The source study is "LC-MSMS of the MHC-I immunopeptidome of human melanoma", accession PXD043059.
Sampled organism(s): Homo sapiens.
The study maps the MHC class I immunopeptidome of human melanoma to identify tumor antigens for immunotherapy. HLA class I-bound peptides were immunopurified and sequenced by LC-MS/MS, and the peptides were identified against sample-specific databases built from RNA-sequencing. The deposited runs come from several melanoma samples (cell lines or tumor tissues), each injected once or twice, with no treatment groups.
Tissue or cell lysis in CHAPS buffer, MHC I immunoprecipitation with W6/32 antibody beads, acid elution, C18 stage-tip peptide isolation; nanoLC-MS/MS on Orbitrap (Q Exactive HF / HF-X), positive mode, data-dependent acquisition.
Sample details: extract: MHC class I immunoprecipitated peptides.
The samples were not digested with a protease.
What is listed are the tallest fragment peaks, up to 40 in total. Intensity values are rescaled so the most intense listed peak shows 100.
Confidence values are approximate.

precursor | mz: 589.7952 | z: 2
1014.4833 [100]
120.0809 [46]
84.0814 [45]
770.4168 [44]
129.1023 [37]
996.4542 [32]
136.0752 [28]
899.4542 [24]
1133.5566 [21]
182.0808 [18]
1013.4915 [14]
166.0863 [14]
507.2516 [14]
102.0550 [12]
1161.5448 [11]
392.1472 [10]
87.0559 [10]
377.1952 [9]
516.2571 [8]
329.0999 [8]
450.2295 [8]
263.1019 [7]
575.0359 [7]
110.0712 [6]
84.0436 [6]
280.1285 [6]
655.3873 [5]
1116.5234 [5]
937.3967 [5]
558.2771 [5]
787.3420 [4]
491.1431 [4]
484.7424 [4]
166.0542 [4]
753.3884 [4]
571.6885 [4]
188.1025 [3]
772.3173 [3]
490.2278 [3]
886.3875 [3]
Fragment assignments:
mz,ion
166.0863,y1 +F
280.1285,y2 +N
937.3967,y7
655.3873,b5
770.4168,b6 +D
899.4542,b7 +E
450.2295,b7²⁺
1013.4915,b8 +N
507.2516,b8²⁺
263.1019,y2-NH3
392.1472,y3-NH3
753.3884,b6-NH3
377.1952,b6-NH3²⁺
84.0436,Imm-E-H2O
84.0814,Imm-K-NH3
87.0559,Imm-N
102.0550,Imm-E
120.0809,Imm-F
First choice: KIRQEDENF
P(correct): 0.99
Alternatives: -
PTMs: none
Molecular formula: C50H79N15O18
Precursor mass error: +2.6 ppm
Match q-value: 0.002
Protein: Erbin (ERBIN, Q96RT1)
Location: 694-702
Taxon: Homo sapiens
Order taken from the database: K1-I2, R3-E5